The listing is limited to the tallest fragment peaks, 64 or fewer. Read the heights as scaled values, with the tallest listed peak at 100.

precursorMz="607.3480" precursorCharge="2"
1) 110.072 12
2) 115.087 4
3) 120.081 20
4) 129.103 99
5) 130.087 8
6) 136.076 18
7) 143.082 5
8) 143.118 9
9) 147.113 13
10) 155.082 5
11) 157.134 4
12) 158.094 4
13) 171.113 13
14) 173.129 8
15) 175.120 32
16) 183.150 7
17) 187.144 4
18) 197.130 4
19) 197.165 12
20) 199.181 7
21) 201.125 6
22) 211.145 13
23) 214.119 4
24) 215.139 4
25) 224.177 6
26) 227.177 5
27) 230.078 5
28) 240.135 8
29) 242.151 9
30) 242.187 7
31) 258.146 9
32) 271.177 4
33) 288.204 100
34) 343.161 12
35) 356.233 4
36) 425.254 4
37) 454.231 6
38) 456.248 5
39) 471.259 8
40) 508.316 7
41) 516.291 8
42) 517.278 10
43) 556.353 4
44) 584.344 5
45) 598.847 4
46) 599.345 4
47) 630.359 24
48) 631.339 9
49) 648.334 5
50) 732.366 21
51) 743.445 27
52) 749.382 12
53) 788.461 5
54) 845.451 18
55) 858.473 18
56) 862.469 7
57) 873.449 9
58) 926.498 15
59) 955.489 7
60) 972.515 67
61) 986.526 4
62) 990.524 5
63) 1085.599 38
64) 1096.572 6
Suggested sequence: KLNDIINDIR, 99%
Error: -1.0 ppm; Share of listed intensity explained: 49%; Bond coverage: 8 of 9; Measured neutral mass: 1212.681 Da; Stretches of unproven order: N7-D8
Annotation:
* 158.09 = y(1)-NH3
* 175.12 = y(1)
* 199.18 = internal-II-CO
* 224.18 = b(2)-H2O
* 227.18 = internal-II
* 230.08 = internal-ND
* 242.19 = b(2)
* 271.18 = y(2)-NH3
* 288.20 = y(2)
* 343.16 = internal-LND
* 356.23 = b(3)
* 454.23 = b(4)-NH3
* 456.25 = internal-LNDI
* 471.26 = b(4)
* 517.28 = y(4)
* 584.34 = b(5)
* 630.36 = y(5)
* 743.45 = y(6)
* 858.47 = y(7)
* 926.50 = b(8)
* 955.49 = y(8)-NH3
* 972.52 = y(8)
* 1085.60 = y(9)

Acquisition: Protein digestion was performed with trypsin. Fragmentation was carried out by HCD.